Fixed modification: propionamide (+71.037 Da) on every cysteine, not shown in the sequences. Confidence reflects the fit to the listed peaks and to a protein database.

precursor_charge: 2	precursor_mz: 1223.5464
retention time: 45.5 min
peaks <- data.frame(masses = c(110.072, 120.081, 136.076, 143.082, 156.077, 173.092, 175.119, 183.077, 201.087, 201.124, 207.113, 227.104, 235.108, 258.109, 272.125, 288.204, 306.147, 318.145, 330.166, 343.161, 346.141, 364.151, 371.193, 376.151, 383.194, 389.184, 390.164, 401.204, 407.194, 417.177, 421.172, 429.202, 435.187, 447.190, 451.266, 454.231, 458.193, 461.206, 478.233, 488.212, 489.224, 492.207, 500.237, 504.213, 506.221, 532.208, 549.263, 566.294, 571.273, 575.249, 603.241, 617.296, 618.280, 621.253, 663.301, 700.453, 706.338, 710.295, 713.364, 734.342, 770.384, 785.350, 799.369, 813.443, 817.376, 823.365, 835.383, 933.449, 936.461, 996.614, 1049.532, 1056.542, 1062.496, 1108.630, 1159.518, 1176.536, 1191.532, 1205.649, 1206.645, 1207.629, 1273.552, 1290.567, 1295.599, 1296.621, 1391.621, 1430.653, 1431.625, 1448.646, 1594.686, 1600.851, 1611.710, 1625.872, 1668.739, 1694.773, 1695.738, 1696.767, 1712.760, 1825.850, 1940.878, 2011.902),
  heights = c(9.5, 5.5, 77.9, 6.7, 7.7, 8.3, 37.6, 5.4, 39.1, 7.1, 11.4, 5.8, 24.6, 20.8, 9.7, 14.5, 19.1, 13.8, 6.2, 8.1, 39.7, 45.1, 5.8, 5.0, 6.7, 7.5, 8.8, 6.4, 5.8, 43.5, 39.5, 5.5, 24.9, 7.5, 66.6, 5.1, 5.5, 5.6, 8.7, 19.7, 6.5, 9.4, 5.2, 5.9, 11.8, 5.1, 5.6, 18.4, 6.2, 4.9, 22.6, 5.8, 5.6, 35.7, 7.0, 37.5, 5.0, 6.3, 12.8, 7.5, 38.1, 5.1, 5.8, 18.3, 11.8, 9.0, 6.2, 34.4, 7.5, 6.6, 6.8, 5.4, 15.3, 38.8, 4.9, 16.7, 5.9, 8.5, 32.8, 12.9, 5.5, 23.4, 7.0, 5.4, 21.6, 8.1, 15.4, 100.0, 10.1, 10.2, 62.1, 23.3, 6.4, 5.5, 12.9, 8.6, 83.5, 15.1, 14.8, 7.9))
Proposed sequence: EAYAADITYGTNNEYGFDYLR (confident)
Modifications: none
Chemical formula: C110H152N26O38
Calculated mass: 2445.0761 Da
Share of listed intensity explained: 72%
Bond coverage: 19 of 20
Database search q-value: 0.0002
What each peak is:
175.119 y1
288.204 y2
451.266 y3
566.294 y4
713.364 y5
770.384 y6
933.449 y7
1062.496 y8
1176.536 y9
1290.567 y10
1391.621 y11
1448.646 y12
1611.710 y13
1712.760 y14
1825.850 y15
1940.878 y16
2011.902 y17
201.087 b2
364.151 b3
435.187 b4
506.221 b5
621.253 b6
734.342 b7
835.383 b8
549.263 y4-NH3
1159.518 y9-NH3
1273.552 y10-NH3
1431.625 y12-NH3
1594.686 y13-NH3
1695.738 y14-NH3
183.077 b2-H2O
346.141 b3-H2O
417.177 b4-H2O
488.212 b5-H2O
603.241 b6-H2O
817.376 b8-H2O
173.092 a2
407.194 a4
478.233 a5
706.338 a7
143.082 internal AA
207.113 internal AY-CO
235.108 internal AY
258.109 internal AAD
306.147 internal AYA
330.166 internal DIT
371.193 internal AADI
401.204 internal ADIT
421.172 internal YAAD
120.081 immonium F
136.076 immonium Y

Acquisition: The sample was digested using trypsin. Data were collected on Q Exactive.